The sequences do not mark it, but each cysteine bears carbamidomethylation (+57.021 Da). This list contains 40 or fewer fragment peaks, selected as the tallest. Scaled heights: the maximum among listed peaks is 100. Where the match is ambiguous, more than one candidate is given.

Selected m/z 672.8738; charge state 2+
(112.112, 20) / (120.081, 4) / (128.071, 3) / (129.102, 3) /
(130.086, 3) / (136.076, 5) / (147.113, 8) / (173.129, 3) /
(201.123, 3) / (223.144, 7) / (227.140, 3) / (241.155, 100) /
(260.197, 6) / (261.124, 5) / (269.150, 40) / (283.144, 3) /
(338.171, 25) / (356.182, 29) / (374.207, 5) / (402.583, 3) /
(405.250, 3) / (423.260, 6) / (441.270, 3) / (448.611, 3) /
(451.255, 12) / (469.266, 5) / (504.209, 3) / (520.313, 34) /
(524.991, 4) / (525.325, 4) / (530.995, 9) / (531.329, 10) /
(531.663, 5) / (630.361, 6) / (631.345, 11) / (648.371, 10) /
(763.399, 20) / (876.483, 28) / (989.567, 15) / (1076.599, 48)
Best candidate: [+26.0157]-ELSLLDQPYIK
Chance of being right: 0.90
Theoretical neutral mass: 1343.7337 Da
Mass error: -0.5 ppm
Backbone bonds with an ion: 9 of 10
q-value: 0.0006
Protein: Elongation factor Ts (tsf, P74070)
Protein positions: 156-166
Organism: Synechocystis sp.
Fragment ions: 128.071 [a1] | 129.102 [y1-H2O] | 130.086 [y1-NH3] | 136.076 [Y immonium] | 147.113 [y1] | 173.129 [internal-LS-CO] | 201.123 [internal-LS] | 241.155 [a2] | 260.197 [y2] | 261.124 [internal-PY] | 269.150 [b2] | 338.171 [b3-H2O] | 356.182 [b3] | 374.207 [internal-PYI] | 405.250 [y3-H2O] | 423.260 [y3] | 441.270 [a4] | 451.255 [b4-H2O] | 469.266 [b4] | 504.209 [internal-DQPY] | 520.313 [y4] | 631.345 [y5-NH3] | 648.371 [y5] | 763.399 [y6] | 876.483 [y7] | 989.567 [y8] | 1076.599 [y9]

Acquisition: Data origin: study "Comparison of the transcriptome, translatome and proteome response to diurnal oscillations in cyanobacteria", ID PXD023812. The sample analysed here came from Synechocystis sp. PCC 6803 substr. GT-I. Recorded for this sample: strain: PCC 6803 substrain GT-I; material: cells; medium: BG-11; setting: turbidostat photobioreactor, artificial day-night light regime, 7% CO2. Proteins were subjected to digestion with trypsin. Acquisition details: instrument Q Exactive HF, fragmentation HCD.